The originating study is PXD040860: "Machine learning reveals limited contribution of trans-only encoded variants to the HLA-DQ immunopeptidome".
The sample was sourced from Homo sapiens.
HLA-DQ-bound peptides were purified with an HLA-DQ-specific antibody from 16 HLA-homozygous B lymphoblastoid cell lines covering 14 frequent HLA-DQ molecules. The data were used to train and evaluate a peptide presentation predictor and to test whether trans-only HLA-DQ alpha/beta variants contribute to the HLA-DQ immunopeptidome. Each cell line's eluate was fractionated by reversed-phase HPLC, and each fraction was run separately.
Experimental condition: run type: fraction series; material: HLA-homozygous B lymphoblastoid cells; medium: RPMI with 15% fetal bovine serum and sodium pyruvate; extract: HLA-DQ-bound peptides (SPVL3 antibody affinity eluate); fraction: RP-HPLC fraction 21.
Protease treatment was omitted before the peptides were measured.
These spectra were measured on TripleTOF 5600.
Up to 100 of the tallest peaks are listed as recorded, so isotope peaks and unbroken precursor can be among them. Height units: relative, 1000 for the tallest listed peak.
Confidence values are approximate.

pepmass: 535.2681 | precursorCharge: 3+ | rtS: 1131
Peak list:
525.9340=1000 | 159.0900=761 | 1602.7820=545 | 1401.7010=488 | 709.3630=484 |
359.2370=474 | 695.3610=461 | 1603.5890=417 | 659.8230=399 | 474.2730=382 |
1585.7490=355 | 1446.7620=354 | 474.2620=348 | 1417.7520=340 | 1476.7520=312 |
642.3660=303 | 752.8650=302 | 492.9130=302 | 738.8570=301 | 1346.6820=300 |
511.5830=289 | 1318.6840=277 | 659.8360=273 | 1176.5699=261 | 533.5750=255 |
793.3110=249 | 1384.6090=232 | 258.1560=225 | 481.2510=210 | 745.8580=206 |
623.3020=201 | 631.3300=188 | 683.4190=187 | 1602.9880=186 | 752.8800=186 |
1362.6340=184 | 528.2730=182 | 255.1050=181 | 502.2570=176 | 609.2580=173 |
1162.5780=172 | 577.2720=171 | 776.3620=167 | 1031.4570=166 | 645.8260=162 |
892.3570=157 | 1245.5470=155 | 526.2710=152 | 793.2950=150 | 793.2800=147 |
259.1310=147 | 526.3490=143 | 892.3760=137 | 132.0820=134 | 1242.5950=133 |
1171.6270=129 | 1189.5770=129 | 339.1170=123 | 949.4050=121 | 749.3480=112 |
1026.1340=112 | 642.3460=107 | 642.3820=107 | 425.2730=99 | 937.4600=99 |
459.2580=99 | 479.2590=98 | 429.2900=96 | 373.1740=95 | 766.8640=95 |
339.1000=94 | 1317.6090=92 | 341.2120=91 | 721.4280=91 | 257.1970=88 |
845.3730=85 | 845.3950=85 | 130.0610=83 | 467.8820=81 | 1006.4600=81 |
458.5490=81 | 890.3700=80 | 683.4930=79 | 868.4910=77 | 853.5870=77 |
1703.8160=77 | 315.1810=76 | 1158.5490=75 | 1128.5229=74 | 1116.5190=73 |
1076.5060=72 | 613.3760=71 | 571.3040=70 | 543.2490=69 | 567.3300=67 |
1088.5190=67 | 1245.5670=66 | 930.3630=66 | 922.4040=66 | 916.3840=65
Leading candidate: WSSRATSPTPSSRSP
ID confidence: 0.40
Next best: -
Precursor neutral mass: 1602.782 Da
Fragment annotation:
- immonium W, 159.09
- b13, 1401.70
- y14^2, 709.36
- b12^2, 623.30
- b7, 776.36
- b4^2, 259.13
- b11, 1158.55
- b12, 1245.57